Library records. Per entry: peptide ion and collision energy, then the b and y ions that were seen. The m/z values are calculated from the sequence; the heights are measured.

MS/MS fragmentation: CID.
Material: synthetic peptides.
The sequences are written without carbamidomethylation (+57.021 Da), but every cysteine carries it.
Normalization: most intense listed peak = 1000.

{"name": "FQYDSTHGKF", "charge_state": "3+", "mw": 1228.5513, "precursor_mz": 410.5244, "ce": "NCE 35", "mz": [166.09, 244.63, 276.13, 294.18, 295.16, 338.67, 351.20, 396.19, 439.20, 440.19, 468.70, 477.72, 488.26, 541.75, 554.22, 589.31, 641.26, 676.34, 742.30, 791.37, 936.38], "RelativeIntensity": [46, 27, 268, 5, 6, 107, 32, 66, 8, 7, 76, 1000, 24, 147, 22, 4, 3, 25, 1, 7, 1], "ion": ["y1", "y4²⁺", "b2", "y2", "y5²⁺", "y6²⁺", "y3", "y7²⁺", "b3", "b7²⁺", "b8²⁺", "y8²⁺", "y4", "y9²⁺", "b4", "y5", "b5", "y6", "b6", "y7", "b8"]}

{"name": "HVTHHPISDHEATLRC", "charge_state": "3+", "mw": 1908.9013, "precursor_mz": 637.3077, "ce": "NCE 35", "mz": [179.05, 237.13, 238.12, 275.14, 306.65, 335.15, 338.18, 355.18, 375.18, 411.72, 443.71, 448.23, 455.24, 475.24, 501.23, 512.75, 544.74, 549.28, 581.28, 601.29, 612.30, 620.32, 645.80, 649.81, 681.32, 709.35, 718.34, 731.84, 749.36, 786.87, 788.39, 822.44, 837.39, 866.44, 886.42, 909.47, 1001.45, 1024.50, 1088.48, 1201.56, 1298.62, 1435.67], "RelativeIntensity": [8, 152, 22, 23, 33, 19, 14, 27, 7, 48, 137, 51, 34, 92, 21, 165, 97, 151, 122, 453, 218, 445, 55, 354, 52, 131, 279, 36, 172, 96, 46, 54, 1000, 59, 274, 18, 21, 105, 111, 19, 143, 12], "ion": ["y1", "b2", "b4²⁺", "y4²⁺", "b5²⁺", "y2", "b3", "b6²⁺", "y6²⁺", "b7²⁺", "y7²⁺", "y3", "b8²⁺", "b4", "y8²⁺", "b9²⁺", "y9²⁺", "y4", "b10²⁺", "y10²⁺", "b5", "y5", "b11²⁺", "y11²⁺", "b12²⁺", "b6", "y12²⁺", "b13²⁺", "y6", "y13²⁺", "b14²⁺", "b7", "y14²⁺", "b15²⁺", "y7", "b8", "y8", "b9", "y9", "y10", "y11", "y12"]}

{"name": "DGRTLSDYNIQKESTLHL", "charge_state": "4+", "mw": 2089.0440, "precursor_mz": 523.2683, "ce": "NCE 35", "mz": [165.08, 173.06, 242.15, 269.16, 272.15, 315.66, 319.18, 329.16, 350.19, 356.87, 373.18, 382.24, 394.89, 414.23, 430.20, 449.24, 454.71, 464.57, 478.26, 483.29, 507.58, 511.73, 516.59, 534.81, 536.59, 543.29, 554.29, 568.27, 570.28, 570.32, 587.97, 591.83, 630.32, 632.30, 640.01, 673.36, 696.35, 699.37, 730.87, 745.35, 760.87, 774.39, 804.39, 827.46, 881.45, 908.41, 911.45, 955.52, 959.51, 1022.45, 1068.60, 1135.54, 1263.60], "RelativeIntensity": [1, 12, 39, 42, 113, 144, 9, 32, 34, 109, 193, 77, 86, 143, 80, 248, 272, 113, 388, 159, 293, 624, 170, 263, 62, 235, 40, 202, 161, 161, 77, 1000, 166, 113, 128, 588, 74, 104, 590, 179, 42, 630, 14, 43, 5, 43, 4, 6, 9, 63, 1, 2, 6], "ion": ["b3²⁺", "b2", "y4²⁺", "y2", "b5²⁺", "b6²⁺", "y8³⁺", "b3", "y6²⁺", "y9³⁺", "b7²⁺", "y3", "y10³⁺", "y7²⁺", "b4", "y11³⁺", "b8²⁺", "b12³⁺", "y8²⁺", "y4", "b13³⁺", "b9²⁺", "y13³⁺", "y9²⁺", "b14³⁺", "b5", "y14³⁺", "b10²⁺", "b15³⁺", "y5", "y15³⁺", "y10²⁺", "b6", "b11²⁺", "y16³⁺", "y11²⁺", "b12²⁺", "y6", "y12²⁺", "b7", "b13²⁺", "y13²⁺", "b14²⁺", "y7", "y15²⁺", "b8", "b16²⁺", "y8", "y16²⁺", "b9", "y9", "b10", "b11"]}